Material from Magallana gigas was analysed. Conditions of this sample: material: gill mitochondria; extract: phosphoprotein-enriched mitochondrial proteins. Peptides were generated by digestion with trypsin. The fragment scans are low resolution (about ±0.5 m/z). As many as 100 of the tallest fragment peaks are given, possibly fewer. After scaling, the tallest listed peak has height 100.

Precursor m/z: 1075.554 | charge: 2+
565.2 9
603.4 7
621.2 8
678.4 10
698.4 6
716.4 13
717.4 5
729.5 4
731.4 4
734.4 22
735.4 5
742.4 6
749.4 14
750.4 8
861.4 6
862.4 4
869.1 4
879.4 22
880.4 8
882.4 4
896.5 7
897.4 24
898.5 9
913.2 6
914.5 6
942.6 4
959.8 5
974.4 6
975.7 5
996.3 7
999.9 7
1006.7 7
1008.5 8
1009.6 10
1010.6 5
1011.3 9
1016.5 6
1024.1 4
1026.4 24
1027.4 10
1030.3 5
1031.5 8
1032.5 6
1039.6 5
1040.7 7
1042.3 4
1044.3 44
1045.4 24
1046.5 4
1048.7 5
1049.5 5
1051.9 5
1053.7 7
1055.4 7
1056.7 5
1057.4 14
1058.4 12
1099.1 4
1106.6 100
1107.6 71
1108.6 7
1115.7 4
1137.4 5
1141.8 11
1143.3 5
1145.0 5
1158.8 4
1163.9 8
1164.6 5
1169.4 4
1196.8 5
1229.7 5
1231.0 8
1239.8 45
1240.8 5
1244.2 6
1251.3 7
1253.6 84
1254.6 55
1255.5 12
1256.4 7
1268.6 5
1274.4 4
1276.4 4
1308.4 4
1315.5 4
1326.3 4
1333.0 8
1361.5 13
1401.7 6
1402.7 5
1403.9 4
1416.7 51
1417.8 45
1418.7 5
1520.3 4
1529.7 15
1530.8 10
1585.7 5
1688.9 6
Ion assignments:
565.2	y4
621.2	b6
678.4	y5
716.4	b7-18
731.4	y6-18
734.4	b7
735.4	b7 13C
749.4	y6
750.4	y6 13C
879.4	b8-18 or y7-17
896.5	y7
897.4	b8
898.5	b8 13C
1009.6	y8
1010.6	y8 13C
1016.5	a9
1026.4	b9-18
1027.4	b9-18 13C
1044.3	b9
1045.4	b9 13C
1106.6	y9
1107.6	y9 13C
1253.6	y10
1401.7	b12
1402.7	b12 13C
1416.7	y11
1417.8	y11 13C
1529.7	y12
1530.8	y12 13C
1585.7	b14
Proposed peptides:
1) DVTFSAIYFPLFAIFNER (confidence 99%)
Modified residues: none; Monoisotopic mass: 2149.0884 Da; Share of listed intensity explained: 57%; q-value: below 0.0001; Measured neutral mass: 2149.093 Da; Order not shown by the fragments: D1-A6, F15-R18